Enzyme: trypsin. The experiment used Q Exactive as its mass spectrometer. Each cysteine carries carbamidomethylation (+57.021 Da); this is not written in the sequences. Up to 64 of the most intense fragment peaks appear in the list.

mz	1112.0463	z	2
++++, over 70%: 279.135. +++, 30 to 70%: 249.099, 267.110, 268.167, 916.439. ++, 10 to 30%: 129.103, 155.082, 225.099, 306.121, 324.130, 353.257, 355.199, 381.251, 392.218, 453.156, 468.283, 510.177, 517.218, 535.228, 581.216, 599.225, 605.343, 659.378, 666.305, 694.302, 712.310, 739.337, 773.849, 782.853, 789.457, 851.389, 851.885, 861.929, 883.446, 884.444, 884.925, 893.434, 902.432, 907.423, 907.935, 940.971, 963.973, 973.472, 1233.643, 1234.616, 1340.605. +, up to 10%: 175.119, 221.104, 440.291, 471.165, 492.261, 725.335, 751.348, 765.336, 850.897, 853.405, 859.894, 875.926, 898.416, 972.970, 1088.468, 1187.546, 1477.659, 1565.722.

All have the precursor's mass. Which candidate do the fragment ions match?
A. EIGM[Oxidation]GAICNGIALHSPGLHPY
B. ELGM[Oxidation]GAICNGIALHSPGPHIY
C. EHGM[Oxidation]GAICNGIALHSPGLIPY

EHGM[Oxidation]GAICNGIALHSPGLIPY (C). The number of matched b and y ions is 2 for A, 0 for B and 15 for C.

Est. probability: 99%
Assignments:
internal PG: 155.082
internal HS: 225.099
b2-H2O: 249.099
b2: 267.110
internal PGL: 268.167
y2: 279.135
b3-H2O: 306.121
b3: 324.130
internal SPGL: 355.199
internal PGLI: 381.251
y3: 392.218
b4-H2O: 453.156
b4: 471.165
b5-H2O: 510.177
b6-CH4SO: 535.228
b6-H2O: 581.216
b6: 599.225
y6: 659.378
b7-H2O: 694.302
b7: 712.310
b14++: 739.337
b15-H2O++: 773.849
b15++: 782.853
b17-H2O++: 850.897
b17-NH3++: 851.389
b17-NH3++ M+1: 851.885
b17++: 859.894
b18-H2O++: 907.423
b18++: 916.439
b19-H2O++: 963.973
b19++: 972.970
b13: 1340.605
b14: 1477.659